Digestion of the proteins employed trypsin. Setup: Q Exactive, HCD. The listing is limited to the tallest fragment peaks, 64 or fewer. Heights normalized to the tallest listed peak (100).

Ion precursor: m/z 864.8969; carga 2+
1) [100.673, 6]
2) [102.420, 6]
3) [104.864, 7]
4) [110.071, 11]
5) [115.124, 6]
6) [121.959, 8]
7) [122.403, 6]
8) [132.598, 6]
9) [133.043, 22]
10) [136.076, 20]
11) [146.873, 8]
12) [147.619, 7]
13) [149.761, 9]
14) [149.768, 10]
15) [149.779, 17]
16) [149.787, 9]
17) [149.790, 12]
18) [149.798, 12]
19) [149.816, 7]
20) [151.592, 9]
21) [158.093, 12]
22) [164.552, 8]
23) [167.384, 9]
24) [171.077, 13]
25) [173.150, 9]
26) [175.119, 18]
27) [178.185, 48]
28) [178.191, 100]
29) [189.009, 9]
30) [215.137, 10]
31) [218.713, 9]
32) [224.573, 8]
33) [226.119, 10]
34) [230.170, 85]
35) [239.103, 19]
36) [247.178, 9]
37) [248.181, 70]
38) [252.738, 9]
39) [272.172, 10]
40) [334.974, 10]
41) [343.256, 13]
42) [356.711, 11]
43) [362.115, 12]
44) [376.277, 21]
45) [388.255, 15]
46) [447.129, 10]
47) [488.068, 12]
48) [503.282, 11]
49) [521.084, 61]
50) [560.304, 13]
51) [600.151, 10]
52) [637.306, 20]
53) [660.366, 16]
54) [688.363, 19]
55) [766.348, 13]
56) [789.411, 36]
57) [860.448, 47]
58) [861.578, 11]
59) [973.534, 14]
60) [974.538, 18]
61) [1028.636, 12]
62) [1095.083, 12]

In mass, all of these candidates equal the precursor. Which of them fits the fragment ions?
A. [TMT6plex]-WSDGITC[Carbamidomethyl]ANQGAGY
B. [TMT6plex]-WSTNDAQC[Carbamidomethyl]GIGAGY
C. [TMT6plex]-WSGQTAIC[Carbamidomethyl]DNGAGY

Answer: C ([TMT6plex]-WSGQTAIC[Carbamidomethyl]DNGAGY).

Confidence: firm, 99%
Labelled peaks:
- 133.043: immonium C(cam)
- 136.076: immonium Y
- 230.170: tag ion
- 239.103: y2
- 388.255: a1
- 503.282: b2
- 560.304: b3
- 660.366: a4
- 688.363: b4
- 789.411: b5
- 860.448: b6
- 973.534: b7